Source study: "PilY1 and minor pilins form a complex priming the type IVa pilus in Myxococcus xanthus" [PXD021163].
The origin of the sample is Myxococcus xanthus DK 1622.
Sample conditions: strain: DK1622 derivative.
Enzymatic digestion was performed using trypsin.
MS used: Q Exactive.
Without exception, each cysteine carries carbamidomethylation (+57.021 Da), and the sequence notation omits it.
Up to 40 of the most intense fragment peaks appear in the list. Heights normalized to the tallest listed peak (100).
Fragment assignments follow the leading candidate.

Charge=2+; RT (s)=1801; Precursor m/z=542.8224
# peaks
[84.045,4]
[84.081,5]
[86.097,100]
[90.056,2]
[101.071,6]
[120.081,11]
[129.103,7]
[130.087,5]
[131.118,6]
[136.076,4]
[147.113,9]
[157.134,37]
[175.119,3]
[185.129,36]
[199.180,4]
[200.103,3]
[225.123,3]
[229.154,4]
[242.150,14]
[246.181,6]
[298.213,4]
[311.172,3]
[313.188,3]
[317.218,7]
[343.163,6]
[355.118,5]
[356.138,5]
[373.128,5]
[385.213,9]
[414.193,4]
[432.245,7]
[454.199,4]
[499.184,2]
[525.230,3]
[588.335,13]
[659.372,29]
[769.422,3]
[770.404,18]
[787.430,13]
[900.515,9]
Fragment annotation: 86.097 -> imm(L/I), 157.134 -> a2, 185.129 -> b2, 659.372 -> y7, 770.404 -> y8-NH3, 242.150 -> int(IQ), 787.430 -> y8, 588.335 -> y6, 900.515 -> y9, 147.113 -> y1, 385.213 -> y8-H2O²⁺, 432.245 -> y4, 129.103 -> y1-H2O, 317.218 -> y3, 343.163 -> int(AGVD), 246.181 -> y2, 101.071 -> imm(Q), 130.087 -> y1-NH3, 84.081 -> imm(K-NH3), 298.213 -> b3, 229.154 -> y2-NH3, 84.045 -> imm(Q-NH3), 769.422 -> y8-H2O, 313.188 -> int(IQA), 200.103 -> int(QA)
Best candidate: ALIQAGVDAVK
Confidence: confident, 99%
Modified residues: none
Formula: C48H85N13O15
Calculated monoisotopic mass: 1083.6288 Da
Mass error: +1.3 ppm
Matched intensity: 85%
Bonds covered: 8 of 10
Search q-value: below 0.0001
Protein: Inosine-5'-monophosphate dehydrogenase (guaB, Q1D5W4)
Residues: 284-294
Species: Myxococcus xanthus
Observed mass: 1083.630 Da
Order not shown by the fragments: A1-L2, G6-V7